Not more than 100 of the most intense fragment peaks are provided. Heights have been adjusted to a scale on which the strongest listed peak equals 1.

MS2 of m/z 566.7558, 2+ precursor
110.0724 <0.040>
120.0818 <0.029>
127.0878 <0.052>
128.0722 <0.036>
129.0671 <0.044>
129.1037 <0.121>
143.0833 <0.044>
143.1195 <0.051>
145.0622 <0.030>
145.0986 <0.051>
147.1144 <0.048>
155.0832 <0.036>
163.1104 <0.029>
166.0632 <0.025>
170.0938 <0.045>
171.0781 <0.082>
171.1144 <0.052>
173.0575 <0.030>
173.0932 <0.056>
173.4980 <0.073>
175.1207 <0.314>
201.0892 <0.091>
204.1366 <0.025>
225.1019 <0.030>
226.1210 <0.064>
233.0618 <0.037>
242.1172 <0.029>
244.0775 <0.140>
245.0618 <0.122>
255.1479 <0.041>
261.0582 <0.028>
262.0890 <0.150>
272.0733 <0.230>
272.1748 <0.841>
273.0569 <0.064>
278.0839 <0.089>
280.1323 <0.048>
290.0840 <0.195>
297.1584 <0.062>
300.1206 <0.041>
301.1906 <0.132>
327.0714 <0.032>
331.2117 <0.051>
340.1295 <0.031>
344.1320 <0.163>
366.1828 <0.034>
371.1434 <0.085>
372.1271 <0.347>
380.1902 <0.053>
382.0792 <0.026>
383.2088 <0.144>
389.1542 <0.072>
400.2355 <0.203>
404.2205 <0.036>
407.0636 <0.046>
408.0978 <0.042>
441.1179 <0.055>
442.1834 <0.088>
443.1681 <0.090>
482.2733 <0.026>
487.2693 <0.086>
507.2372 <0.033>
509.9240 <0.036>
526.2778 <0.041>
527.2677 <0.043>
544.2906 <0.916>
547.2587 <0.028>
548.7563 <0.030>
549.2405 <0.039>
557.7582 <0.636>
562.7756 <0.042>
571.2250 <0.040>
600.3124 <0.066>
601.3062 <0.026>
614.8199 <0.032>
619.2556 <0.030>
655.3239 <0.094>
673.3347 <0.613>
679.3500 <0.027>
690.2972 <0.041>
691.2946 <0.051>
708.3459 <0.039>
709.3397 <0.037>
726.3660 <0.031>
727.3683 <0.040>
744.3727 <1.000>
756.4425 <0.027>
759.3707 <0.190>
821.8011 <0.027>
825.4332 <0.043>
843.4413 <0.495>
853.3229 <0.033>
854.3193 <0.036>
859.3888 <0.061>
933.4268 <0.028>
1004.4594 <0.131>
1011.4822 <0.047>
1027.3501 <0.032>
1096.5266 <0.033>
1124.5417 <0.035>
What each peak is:
- y1 +R, 175.1207
- y3 +PQ, 400.2355
- y4 +S, 487.2693
- y5 +G, 544.2906
- y6 +E, 673.3347
- y7 +A, 744.3727
- y8 +V, 843.4413
- y9 +C(+58.01), 1004.4594
- b2 +QC(+58.01), 290.0840
- b3 +V, 389.1542
- y3-NH3, 383.2088
- y5-H2O, 526.2778
- y5-NH3, 527.2677
- y6-H2O, 655.3239
- y7-H2O, 726.3660
- y8-H2O, 825.4332
- b2-H2O, 272.0733
- b2-NH3, 273.0569
- b3-H2O, 371.1434
- b3-NH3, 372.1271
- b4-H2O, 442.1834
- b4-NH3, 443.1681
- b5-H2O, 571.2250
- a2, 262.0890
- precursor-H2O^2+, 557.7582
- VA-CO internal, 143.1195
- GS internal, 145.0622
- VA internal, 171.1144
- AE-CO internal, 173.0932
- AE internal, 201.0892
- PQ internal, 226.1210
- GSP internal, 242.1172
Assignment: QC(+58.01)VAEGSPQR
Conf.: 95%
Modified residues: carboxymethylation on C2 | Chemical formula: C44H73N15O18S | Theoretical neutral mass: 1131.4979 Da | Precursor mass error: -0.7 ppm | Cleavages seen: 8 of 9 | Residues the ladder does not order: P8-Q9

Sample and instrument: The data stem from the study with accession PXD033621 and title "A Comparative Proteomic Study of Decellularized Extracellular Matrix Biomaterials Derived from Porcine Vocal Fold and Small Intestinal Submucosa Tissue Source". Biological source: Sus scrofa. The protein sample was treated with trypsin for digestion. Instrument for these spectra: Orbitrap Fusion.